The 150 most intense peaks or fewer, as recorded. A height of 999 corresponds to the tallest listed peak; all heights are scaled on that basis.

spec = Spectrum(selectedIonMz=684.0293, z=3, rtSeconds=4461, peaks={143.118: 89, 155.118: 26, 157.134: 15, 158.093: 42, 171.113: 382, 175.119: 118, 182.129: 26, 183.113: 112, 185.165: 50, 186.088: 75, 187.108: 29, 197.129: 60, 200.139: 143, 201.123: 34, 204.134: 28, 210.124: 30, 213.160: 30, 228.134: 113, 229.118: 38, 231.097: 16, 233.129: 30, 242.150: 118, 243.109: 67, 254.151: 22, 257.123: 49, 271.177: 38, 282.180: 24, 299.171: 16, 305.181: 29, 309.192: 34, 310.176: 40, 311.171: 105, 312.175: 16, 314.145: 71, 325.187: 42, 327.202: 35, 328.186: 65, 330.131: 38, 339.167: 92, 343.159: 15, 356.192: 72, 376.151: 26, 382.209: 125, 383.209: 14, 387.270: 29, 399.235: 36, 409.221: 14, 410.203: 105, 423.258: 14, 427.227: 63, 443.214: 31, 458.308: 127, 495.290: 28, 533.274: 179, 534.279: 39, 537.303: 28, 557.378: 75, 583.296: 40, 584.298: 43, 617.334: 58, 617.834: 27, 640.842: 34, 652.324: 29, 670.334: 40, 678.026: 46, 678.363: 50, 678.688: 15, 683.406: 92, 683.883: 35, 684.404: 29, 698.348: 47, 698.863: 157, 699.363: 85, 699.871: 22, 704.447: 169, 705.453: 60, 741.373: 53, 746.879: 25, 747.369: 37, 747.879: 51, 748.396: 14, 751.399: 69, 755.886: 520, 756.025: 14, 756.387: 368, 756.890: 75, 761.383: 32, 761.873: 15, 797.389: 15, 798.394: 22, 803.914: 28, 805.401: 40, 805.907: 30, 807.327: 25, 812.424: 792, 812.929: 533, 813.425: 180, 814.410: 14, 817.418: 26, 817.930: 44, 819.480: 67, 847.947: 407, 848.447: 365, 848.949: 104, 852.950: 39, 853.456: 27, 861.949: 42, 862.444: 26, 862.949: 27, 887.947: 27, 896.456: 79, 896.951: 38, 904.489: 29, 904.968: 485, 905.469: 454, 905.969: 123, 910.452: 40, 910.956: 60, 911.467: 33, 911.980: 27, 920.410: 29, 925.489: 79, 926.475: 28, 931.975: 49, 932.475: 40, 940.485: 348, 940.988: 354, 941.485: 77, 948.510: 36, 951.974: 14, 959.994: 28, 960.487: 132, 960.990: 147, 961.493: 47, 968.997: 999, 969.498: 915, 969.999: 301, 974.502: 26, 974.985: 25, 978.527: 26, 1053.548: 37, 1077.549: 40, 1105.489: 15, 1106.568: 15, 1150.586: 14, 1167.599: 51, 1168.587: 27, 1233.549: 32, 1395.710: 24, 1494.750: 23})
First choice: LGANAINYREEDFVAVLR
Estimated confidence: 99%
Modifications: none
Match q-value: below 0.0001
Protein: Alcohol dehydrogenase, zinc-binding domain protein (Pden_2269, A1B4B7)
Organism: Paracoccus denitrificans
Measured neutral mass: 2049.066 Da
Fragment matches: y(1) 175.119; y(3) 387.270; y(4) 458.308; y(5) 557.378; y(6) 704.447; y(7) 819.480; y(8) 948.510; y(9) 1077.549; y(10)^2+ 617.334; y(11)^2+ 698.863; y(12)^2+ 755.886; y(13)^2+ 812.424; y(14)^2+ 847.947; y(15)^2+ 904.968; y(16)^2+ 940.485; y(17)^2+ 968.997; b(2) 171.113; b(3) 242.150; b(4) 356.192; b(5) 427.227; b(8) 817.418; y(1)-17 158.093; y(2)-17 271.177; y(12)-18^2+ 746.879; y(13)-17^2+ 803.914; y(15)-17^2+ 896.456; y(16)-17^2+ 931.975; y(17)-18^2+ 959.994; y(17)-17^2+ 960.487; b(4)-17 339.167; b(5)-18 409.221; b(5)-17 410.203; a(2) 143.118; a(5) 399.235; p-18^3+ 678.026; int(VL-28) 185.165; int(AN) 186.088; int(VL) 213.160; int(GAN) 243.109; int(ANA) 257.123; int(NAI) 299.171; int(GANA) 314.145; y(10)^2+ isotope 617.834; p-18^3+ isotope 678.363; y(11)^2+ isotope 699.363; y(11)^2+ 2nd isotope 699.871; y(6) isotope 705.453; y(12)^2+ isotope 756.387; y(12)^2+ 2nd isotope 756.890; y(13)^2+ isotope 812.929; y(13)^2+ 2nd isotope 813.425; y(14)^2+ isotope 848.447; y(14)^2+ 2nd isotope 848.949; y(15)-17^2+ isotope 896.951; y(15)^2+ isotope 905.469; y(15)^2+ 2nd isotope 905.969; y(16)-17^2+ isotope 932.475; y(16)^2+ isotope 940.988; y(16)^2+ 2nd isotope 941.485; y(17)-17^2+ isotope 960.990; y(17)-17^2+ 2nd isotope 961.493; y(17)^2+ isotope 969.498; y(17)^2+ 2nd isotope 969.999
Likely interfering peptide: QVVLDVDLNQIAAHPMTGK/3 at m/z 683.70, with y(2) 204.134; b(2) 228.134; y(3) 305.181; b(3) 327.202; y(5) 533.274; y(6) 670.334; y(7) 741.373; y(9) 925.489; y(10) 1053.548; y(11) 1167.599; y(13) 1395.710

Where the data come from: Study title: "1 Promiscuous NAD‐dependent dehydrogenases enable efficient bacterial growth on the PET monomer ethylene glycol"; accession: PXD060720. The biological source of the sample is Paracoccus denitrificans SD1. Recorded for this sample: material: cells. Digestion: trypsin. MS2 spectra: HCD, acquired on Orbitrap Exploris 480.